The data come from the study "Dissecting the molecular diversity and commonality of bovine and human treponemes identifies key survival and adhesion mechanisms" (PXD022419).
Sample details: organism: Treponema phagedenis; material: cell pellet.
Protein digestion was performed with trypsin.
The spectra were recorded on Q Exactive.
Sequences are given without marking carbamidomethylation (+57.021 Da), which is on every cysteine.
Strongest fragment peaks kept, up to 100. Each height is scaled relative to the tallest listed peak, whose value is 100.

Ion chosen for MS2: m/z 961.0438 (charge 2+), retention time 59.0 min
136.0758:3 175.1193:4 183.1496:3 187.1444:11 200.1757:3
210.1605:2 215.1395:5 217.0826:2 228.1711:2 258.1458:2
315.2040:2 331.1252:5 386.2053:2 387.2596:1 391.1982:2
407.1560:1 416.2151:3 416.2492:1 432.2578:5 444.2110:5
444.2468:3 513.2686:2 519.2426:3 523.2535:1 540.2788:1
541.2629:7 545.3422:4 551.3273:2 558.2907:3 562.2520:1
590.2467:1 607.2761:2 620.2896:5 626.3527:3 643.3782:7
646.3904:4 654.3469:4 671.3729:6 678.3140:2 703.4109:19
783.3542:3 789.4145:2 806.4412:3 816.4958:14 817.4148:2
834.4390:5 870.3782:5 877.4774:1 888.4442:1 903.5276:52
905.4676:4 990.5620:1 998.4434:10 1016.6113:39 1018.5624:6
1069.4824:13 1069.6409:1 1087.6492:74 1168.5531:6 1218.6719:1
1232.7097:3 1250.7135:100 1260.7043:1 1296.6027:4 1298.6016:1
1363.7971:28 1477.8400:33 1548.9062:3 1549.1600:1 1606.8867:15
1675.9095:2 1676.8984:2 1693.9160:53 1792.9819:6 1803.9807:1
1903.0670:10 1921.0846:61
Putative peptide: KVSENLYALSLGTIGVTR
Confidence: very high
Precursor error: +2.6 ppm
Matched intensity: 85%
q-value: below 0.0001
Protein match: META domain-containing protein (FUT82_14240, A0A0B7GWS9)
Residues: 97-114
Neutral mass: 1920.073 Da
Order not fixed by the main ion series: G15-T17
Fragment ions: 136.0758 (imm Y), 175.1193 (y1), 200.1757 (a2), 210.1605 (b2-H2O), 217.0826 (int. SE), 228.1711 (b2), 258.1458 (int. SLG), 315.2040 (b3), 331.1252 (int. SEN), 391.1982 (int. NLY), 416.2492 (a4), 432.2578 (y4), 444.2110 (int. SENL), 444.2468 (b4), 540.2788 (b5-H2O), 541.2629 (b5-NH3), 545.3422 (y5), 558.2907 (b5), 643.3782 (a6), 646.3904 (y6), 654.3469 (b6-NH3), 671.3729 (b6), 703.4109 (y7), 806.4412 (a7), 816.4958 (y8), 817.4148 (b7-NH3), 834.4390 (b7), 877.4774 (a8), 888.4442 (b8-NH3), 903.5276 (y9), 905.4676 (b8), 990.5620 (a9), 1016.6113 (y10), 1018.5624 (b9), 1069.6409 (y11-H2O), 1087.6492 (y11), 1218.6719 (b11), 1232.7097 (y12-H2O), 1250.7135 (y12), 1363.7971 (y13), 1477.8400 (y14), 1606.8867 (y15), 1675.9095 (y16-H2O), 1676.8984 (y16-NH3), 1693.9160 (y16), 1792.9819 (y17), 1921.0846 (precursor)
Likely co-fragmented peptide: TIMDYGAVAGASYTDEQK [z=2] - 215.1395 (b2), 519.2426 (y4), 620.2896 (y5), 783.3542 (y6), 998.4434 (y9), 1069.4824 (y10), 1168.5531 (y11), 1296.6027 (y13)